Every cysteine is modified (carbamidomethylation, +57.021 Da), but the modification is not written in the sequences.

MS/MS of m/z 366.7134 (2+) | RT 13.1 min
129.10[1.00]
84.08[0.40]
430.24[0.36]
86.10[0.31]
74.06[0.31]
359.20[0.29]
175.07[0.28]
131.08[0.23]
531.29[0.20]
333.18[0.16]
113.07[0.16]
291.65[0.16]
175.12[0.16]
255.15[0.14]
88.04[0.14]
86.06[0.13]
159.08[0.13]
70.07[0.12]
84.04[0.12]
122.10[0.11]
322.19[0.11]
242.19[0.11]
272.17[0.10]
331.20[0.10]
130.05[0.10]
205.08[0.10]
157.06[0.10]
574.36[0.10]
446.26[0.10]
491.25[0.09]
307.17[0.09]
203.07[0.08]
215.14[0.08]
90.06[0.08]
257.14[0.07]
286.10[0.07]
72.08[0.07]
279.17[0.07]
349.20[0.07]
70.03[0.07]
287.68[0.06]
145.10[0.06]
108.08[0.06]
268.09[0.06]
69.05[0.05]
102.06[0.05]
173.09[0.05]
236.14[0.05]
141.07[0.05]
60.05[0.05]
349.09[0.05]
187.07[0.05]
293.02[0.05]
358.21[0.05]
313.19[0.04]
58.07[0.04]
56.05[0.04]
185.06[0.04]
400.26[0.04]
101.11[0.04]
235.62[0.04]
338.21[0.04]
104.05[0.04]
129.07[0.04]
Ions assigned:
74.06 → Imm-T
84.08 → Imm-K-NH3
86.10 → Imm-L/I
88.04 → Imm-D
90.06 → y1
101.11 → Imm-K
131.08 → a2
141.07 → b2-H2O
159.08 → b2
187.07 → y2-H2O
205.08 → y2
279.17 → y5-NH3 2+
287.68 → y5 2+
313.19 → b6-H2O 2+
322.19 → b6 2+
333.18 → y3
338.21 → y6 2+
400.26 → b4
446.26 → y4
574.36 → y5
Call: GTKIKDA
Reliability: 90%
PTMs: none; Precursor mass error: -7.5 ppm; Matched intensity: 33%; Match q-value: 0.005; Taxon: Bos taurus; Peptide ends: one end was not made by the enzyme; Order not fixed by the main ion series: none

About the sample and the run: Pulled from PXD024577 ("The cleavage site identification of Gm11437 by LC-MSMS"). The biological material was derived from Mus musculus. Sample details: strain: Sf9 cells; material: purified protein from culture medium (gel band); genotype: expression of mouse Gm11437-FLAG-His; extract: in-gel digestion. Digestion of the proteins employed chymotrypsin. MS instrument: Q Exactive.